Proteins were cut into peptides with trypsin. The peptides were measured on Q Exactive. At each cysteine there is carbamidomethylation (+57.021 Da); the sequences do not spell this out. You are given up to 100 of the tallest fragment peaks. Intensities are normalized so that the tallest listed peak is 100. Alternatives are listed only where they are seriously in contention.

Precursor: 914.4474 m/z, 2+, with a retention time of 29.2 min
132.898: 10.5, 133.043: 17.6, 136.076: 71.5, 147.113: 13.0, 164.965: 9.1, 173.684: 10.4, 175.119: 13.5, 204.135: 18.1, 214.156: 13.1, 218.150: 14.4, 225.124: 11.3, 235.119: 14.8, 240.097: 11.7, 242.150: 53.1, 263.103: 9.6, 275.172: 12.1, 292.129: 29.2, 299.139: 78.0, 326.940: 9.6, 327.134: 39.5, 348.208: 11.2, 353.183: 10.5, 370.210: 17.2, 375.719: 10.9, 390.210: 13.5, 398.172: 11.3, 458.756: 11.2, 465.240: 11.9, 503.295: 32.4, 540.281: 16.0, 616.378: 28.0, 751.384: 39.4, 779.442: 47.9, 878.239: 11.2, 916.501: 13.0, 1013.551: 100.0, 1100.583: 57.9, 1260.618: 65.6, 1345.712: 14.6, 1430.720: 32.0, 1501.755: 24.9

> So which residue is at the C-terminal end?
R, that is, arginine.

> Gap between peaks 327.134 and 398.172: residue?
The gap is 71.038, which matches alanine (A), residue mass 71.037.

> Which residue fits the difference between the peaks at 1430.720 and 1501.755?
Taking the difference yields 71.035, in agreement with alanine (A), residue mass 71.037.

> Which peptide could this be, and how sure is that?
- YYAGLCSPHYILNTR (prob. 99%)

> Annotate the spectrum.
- 133.043: imm. C(cam)
- 136.076: imm. Y
- 175.119: y1
- 235.119: internal PH
- 242.150: internal AGL
- 292.129: internal YAG
- 299.139: a2
- 327.134: b2
- 390.210: y3
- 398.172: b3
- 458.756: y7²⁺
- 503.295: y4
- 616.378: y5
- 751.384: y13²⁺
- 779.442: y6
- 916.501: y7
- 1013.551: y8
- 1100.583: y9
- 1260.618: y10
- 1430.720: y12
- 1501.755: y13